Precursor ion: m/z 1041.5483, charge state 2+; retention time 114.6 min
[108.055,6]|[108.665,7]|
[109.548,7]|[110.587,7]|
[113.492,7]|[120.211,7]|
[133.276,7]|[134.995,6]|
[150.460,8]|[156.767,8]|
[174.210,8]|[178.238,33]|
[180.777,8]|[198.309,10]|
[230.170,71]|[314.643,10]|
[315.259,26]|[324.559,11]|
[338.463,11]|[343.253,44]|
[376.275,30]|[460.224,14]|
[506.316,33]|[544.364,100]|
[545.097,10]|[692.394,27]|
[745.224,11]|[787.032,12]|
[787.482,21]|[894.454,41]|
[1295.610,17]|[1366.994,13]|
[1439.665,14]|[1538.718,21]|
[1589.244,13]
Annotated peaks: 376.275 is y1, 544.364 is y3, 787.482 is y6, 343.253 is b1, 506.316 is b2, 692.394 is b3, 894.454 is b5, 1295.610 is b9, 1439.665 is b11, 1538.718 is b12, 315.259 is a1, 230.170 is intact tag
Candidate: [TMT6plex]-LYWSDQGTDSGVPAK[TMT6plex] - 99%
Modifications: a TMT 6/10/11-plex tag on the N-terminus and a TMT 6/10/11-plex tag on K15 | Matched intensity: 66% | Bonds covered: 8 of 14 | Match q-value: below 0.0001 | Observed mass: 2081.082 Da

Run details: Organism(s): Felis catus. Experimental condition: material: kidney cortex. Protein cleavage by trypsin. Mass spectrometer: Orbitrap Fusion Lumos.